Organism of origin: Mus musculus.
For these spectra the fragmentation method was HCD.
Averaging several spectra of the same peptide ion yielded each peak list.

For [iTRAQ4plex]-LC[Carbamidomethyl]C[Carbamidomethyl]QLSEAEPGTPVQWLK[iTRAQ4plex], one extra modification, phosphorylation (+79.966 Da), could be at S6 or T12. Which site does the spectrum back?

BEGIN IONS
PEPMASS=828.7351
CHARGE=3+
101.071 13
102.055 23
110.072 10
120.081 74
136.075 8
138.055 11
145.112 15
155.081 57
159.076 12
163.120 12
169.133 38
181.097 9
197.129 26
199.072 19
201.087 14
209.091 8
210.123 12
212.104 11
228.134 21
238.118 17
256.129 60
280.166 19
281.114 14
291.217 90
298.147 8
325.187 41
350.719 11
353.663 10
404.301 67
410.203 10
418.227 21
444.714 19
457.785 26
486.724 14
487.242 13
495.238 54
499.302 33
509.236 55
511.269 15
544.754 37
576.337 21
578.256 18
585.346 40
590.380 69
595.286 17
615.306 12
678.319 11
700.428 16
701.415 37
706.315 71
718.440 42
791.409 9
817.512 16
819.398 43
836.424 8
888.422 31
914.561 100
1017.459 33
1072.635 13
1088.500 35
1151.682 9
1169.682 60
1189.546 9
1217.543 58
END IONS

The modification lies on S6, hence [iTRAQ4plex]-LC[Carbamidomethyl]C[Carbamidomethyl]QLS[Phospho]EAEPGTPVQWLK[iTRAQ4plex]. Take y(9)²⁺ at 585.346, y(8) at 1072.635 and y(9) at 1169.682: this evidence fits S6 and not T12.

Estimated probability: 0.99
Matched peaks:
- imm Q, 101.071
- imm E, 102.055
- tag ion, 145.112
- int. PG, 155.081
- int. GT, 159.076
- int. PV-CO, 169.133
- int. PV, 197.129
- int. EA, 201.087
- int. VQ, 228.134
- int. PGT-H2O, 238.118
- int. PGT, 256.129
- y(1), 291.217
- int. AEP, 298.147
- int. PVQ, 325.187
- y(2), 404.301
- b(2), 418.227
- y(6)²⁺, 457.785
- y(7)-H2O²⁺, 499.302
- int. PVQW, 511.269
- y(9)-H2O²⁺, 576.337
- b(3), 578.256
- y(9)²⁺, 585.346
- y(3), 590.380
- a(4), 678.319
- y(4)-H2O, 700.428
- y(4)-NH3, 701.415
- b(4), 706.315
- y(4), 718.440
- a(5), 791.409
- y(5), 817.512
- b(5), 819.398
- b(6)-H3PO4, 888.422
- y(6), 914.561
- b(7)-H3PO4, 1017.459
- y(8), 1072.635
- b(8)-H3PO4, 1088.500
- y(9)-H2O, 1151.682
- y(9), 1169.682
- b(9)-H3PO4, 1217.543